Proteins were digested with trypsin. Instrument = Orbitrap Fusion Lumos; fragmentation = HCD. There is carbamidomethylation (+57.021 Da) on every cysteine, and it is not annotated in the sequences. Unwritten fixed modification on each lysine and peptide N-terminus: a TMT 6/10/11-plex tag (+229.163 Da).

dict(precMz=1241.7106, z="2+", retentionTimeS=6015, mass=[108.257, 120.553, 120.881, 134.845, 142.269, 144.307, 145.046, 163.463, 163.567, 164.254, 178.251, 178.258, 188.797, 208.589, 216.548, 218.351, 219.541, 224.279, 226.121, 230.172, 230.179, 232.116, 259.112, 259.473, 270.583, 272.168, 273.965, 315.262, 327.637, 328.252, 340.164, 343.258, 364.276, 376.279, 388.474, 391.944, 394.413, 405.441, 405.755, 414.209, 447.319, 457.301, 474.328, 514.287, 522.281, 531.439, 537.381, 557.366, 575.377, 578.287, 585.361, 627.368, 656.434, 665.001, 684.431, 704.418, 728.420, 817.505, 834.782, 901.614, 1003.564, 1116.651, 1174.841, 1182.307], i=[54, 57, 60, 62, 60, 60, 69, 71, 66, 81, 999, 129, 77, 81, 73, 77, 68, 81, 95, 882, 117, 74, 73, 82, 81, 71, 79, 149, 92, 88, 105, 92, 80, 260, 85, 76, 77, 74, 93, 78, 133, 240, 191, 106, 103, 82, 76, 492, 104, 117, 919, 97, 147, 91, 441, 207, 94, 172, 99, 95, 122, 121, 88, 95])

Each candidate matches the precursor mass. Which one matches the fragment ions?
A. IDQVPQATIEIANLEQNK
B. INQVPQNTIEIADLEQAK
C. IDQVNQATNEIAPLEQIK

B (INQVPQNTIEIADLEQAK).

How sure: very strong, 99%
Annotated peaks: 230.172 is cleaved tag, 315.262 is a1, 340.164 is int. PQN, 343.258 is b1, 376.279 is y1, 447.319 is y2, 457.301 is b2, 557.366 is a3, 575.377 is y3, 585.361 is b3, 656.434 is a4, 684.431 is b4, 704.418 is y4, 817.505 is y5, 1003.564 is y7, 1116.651 is y8